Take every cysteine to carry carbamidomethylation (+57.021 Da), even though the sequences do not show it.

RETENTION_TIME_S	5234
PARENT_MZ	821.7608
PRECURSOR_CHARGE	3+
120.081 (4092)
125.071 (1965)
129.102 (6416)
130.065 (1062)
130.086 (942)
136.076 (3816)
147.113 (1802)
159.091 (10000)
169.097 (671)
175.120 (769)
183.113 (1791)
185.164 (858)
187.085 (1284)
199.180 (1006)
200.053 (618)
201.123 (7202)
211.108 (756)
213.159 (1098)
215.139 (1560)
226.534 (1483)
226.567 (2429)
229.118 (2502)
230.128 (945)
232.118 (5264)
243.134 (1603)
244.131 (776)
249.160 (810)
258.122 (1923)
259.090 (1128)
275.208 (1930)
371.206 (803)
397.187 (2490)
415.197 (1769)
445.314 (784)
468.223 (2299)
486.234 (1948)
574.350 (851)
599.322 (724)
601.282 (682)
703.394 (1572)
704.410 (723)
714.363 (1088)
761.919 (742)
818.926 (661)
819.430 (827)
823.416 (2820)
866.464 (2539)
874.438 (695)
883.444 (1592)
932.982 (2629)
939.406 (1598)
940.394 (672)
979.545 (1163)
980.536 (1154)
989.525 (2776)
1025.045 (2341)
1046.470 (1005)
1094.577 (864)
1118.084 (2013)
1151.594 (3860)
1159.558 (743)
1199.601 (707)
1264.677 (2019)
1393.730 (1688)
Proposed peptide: EVWALVEDKEIGDLYEEAVKK
Posterior probability: 99%
Elemental formula: C112H175N25O37; Explained intensity: 70%; Bond coverage: 17 of 20; Measured neutral mass: 2462.261 Da
Interpreted peaks: 129.102 = y1-H2O, 130.086 = y1-NH3, 136.076 = imm. Y, 147.113 = y1, 159.091 = imm. W, 185.164 = internal LV-CO, 201.123 = a2, 211.108 = b2-H2O, 213.159 = internal LV, 215.139 = internal EI-CO, 229.118 = b2, 230.128 = internal WA-CO, 243.134 = internal EI, 244.131 = internal DK, 258.122 = internal WA, 275.208 = y2, 371.206 = internal WAL, 397.187 = b3-H2O, 415.197 = b3, 445.314 = y4, 468.223 = b4-H2O, 486.234 = b4, 574.350 = y5, 599.322 = b5, 703.394 = y6, 818.926 = y14++, 819.430 = y14++ iso1, 866.464 = y7, 874.438 = y15-H2O++, 883.444 = y15++, 932.982 = y16++, 979.545 = y8, 989.525 = y17++, 1025.045 = y18++, 1094.577 = y9, 1118.084 = y19++, 1151.594 = y10, 1199.601 = b10, 1264.677 = y11, 1393.730 = y12

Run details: Sample from Fervidobacterium pennivorans DSM 9078. Sample details: strain: DSM 9078; genome: CP003260. Digestion of the proteins employed trypsin. The measurements were made on Orbitrap Exploris 480.